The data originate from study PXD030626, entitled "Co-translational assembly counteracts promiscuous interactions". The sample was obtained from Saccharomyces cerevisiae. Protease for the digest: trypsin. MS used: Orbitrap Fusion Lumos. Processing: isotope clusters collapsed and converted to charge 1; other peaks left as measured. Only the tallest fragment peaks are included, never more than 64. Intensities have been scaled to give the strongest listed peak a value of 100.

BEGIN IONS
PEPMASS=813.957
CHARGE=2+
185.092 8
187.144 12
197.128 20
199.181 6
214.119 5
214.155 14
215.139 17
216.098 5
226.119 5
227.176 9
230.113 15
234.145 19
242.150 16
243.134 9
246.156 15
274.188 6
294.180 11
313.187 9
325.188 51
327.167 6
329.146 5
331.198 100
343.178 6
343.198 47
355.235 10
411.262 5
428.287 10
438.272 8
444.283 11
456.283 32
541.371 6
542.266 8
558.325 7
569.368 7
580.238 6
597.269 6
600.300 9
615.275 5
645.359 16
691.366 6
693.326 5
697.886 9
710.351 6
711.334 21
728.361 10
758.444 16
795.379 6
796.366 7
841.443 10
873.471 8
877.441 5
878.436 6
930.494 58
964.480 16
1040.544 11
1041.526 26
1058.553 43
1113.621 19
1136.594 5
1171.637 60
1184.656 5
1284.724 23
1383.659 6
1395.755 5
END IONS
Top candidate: LTQLLQGDLSNIPSK 99%
Mods: none; Bonds covered: 12 of 14; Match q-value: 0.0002; From protein: Myosin-4 (MYO4, P32492); Location: 964-978; Organism: Saccharomyces cerevisiae; Precursor neutral mass: 1625.899 Da; Order not fixed by the main ion series: L1-T2, S14-K15
Ions assigned: int PS at 185.09, a2 at 187.14, b2-H2O at 197.13, int LL-CO at 199.18, int QL-CO at 214.16, b2 at 215.14, int LL at 227.18, int TQ at 230.11, y2 at 234.15, int QL at 242.15, y3-H2O at 313.19, b3-H2O at 325.19, y3 at 331.20, b3 at 343.20, int QLL at 355.24, a4 at 428.29, b4-H2O at 438.27, y4 at 444.28, b4 at 456.28, a5 at 541.37, y5 at 558.33, b5 at 569.37, y6 at 645.36, y13-H2O++ at 697.89, y7 at 758.44, y8 at 873.47, y9 at 930.49, y10-H2O at 1040.54, y10-NH3 at 1041.53, y10 at 1058.55, y11 at 1171.64, y12 at 1284.72, y13-NH3 at 1395.76